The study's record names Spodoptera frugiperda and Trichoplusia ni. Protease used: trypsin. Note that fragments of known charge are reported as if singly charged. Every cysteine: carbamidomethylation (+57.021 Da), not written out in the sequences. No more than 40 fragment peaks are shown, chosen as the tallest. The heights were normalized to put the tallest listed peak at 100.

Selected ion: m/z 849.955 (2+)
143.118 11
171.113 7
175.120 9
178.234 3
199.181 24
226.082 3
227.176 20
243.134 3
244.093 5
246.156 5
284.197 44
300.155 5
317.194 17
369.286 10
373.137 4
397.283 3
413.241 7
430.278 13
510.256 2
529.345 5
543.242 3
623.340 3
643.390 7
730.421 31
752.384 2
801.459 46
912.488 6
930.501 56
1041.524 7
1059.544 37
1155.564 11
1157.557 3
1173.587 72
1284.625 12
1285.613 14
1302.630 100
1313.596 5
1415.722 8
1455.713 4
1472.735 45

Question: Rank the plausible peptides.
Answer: LLGIENEEASNVIAAR
Est. probability: 0.99
Not ruled out: none

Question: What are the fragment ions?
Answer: 175.12 [y1], 246.16 [y2], 317.19 [y3], 430.28 [y4], 529.35 [y5], 643.39 [y6], 730.42 [y7], 801.46 [y8], 930.50 [y9], 1059.54 [y10], 1173.59 [y11], 1302.63 [y12], 1415.72 [y13], 1472.74 [y14], 227.18 [b2], 284.20 [b3], 397.28 [b4], 912.49 [y9-H2O], 1041.52 [y10-H2O], 1284.63 [y12-H2O], 1285.61 [y12-NH3], 1455.71 [y14-NH3], 623.34 [b6-NH3], 752.38 [b7-NH3], 199.18 [a2], 369.29 [a4], 143.12 [int. LG-CO], 171.11 [int. LG], 226.08 [int. EN-H2O], 243.13 [int. IE], 244.09 [int. EN], 300.16 [int. GIE], 373.14 [int. ENE], 413.24 [int. LGIE]

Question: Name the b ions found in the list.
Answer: b2, b3 and b4.

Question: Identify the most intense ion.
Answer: The ion at m/z 1302.630 is y12, corresponding to the last 12 residues (ENEEASNVIAAR), charge 1+.

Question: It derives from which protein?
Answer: NADPH:adrenodoxin oxidoreductase, mitochondrial (LOC113492602, A0A7E5VCB2, Trichoplusia ni), residues 121 to 136.

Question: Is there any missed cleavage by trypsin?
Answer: Zero.